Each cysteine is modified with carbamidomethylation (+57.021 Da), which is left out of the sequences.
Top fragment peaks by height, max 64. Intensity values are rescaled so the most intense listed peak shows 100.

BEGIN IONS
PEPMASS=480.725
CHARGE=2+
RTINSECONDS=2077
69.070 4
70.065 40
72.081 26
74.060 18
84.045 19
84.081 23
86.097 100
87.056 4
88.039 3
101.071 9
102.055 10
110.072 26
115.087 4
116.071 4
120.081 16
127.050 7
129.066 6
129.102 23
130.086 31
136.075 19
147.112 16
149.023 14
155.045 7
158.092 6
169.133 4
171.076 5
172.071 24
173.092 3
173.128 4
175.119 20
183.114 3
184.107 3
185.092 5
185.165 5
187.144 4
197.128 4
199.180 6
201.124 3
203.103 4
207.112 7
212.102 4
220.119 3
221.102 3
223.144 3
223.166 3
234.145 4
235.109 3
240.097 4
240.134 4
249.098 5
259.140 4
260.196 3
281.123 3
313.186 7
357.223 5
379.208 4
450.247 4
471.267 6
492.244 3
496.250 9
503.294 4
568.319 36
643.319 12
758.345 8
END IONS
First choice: TTDFGYTR (0.99)
Mods: none
Monoisotopic mass: 959.4349 Da
Explained intensity: 18%
Bonds covered: 4 of 7
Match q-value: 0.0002
Taxon: Schistosoma mansoni
Precursor neutral mass: 959.435 Da
Annotation: a1 (74.060); imm. D (88.039); imm. F (120.081); imm. Y (136.075); y1-NH3 (158.092); y1 (175.119); b2-H2O (185.092); b2 (203.103); y2-NH3 (259.140); y4 (496.250); y5 (643.319); y6 (758.345)

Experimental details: Derived from Schistosoma mansoni. Sample details: material: male posterior third (back end); time: adult, 45 days after mouse infection; sex: male. Digest: trypsin.